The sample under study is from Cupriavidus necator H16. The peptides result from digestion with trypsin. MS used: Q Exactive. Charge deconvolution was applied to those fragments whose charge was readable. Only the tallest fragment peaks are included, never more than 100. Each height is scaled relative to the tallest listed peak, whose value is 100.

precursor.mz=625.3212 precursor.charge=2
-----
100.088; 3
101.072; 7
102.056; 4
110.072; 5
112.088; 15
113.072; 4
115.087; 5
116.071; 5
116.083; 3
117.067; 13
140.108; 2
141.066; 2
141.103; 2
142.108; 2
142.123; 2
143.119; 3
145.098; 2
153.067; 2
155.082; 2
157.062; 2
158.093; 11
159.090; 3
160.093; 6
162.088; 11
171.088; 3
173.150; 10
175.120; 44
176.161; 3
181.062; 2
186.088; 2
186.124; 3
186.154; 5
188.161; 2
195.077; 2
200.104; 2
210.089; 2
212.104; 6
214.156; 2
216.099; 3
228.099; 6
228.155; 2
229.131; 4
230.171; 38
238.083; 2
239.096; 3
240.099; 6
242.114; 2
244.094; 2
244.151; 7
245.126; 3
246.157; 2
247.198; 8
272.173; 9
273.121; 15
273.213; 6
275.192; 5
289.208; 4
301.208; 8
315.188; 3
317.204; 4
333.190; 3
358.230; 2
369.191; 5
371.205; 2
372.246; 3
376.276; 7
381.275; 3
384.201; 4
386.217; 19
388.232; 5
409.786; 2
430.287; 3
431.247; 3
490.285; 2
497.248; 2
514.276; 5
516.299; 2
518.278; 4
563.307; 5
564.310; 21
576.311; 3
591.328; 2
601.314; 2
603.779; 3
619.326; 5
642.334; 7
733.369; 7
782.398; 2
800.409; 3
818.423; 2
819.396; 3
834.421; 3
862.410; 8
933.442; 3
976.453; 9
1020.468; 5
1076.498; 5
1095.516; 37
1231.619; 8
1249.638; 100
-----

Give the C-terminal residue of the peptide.
Arginine (R)

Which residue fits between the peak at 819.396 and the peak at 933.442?
Here the gap is 114.046, a match for asparagine (N) with its residue mass of 114.043.

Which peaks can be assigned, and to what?
  175.120 y1 +R
  388.232 y3 +NV
  819.396 y7
  933.442 y8 +N
  317.204 b1 +(tmt)-S
  431.247 b2 +N
  518.278 b3 +S
  619.326 b4 +T
  733.369 b5 +N
  862.410 b6 +E
  976.453 b7 +N
  158.093 y1-NH3
  371.205 y3-NH3
  601.314 b4-H2O
  289.208 a1
  490.285 a3
  591.328 a4
  834.421 a6
  1249.638 parent
  102.056 Imm-E
  112.088 Imm-R-NH3
  230.171 whole tag

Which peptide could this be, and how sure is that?
#1 (tmt)-SNSTNENVR (prob. 0.99)

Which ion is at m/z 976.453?
m/z 976.453 is identified as b7, representing the first 7 residues (SNSTNEN), charge 1+.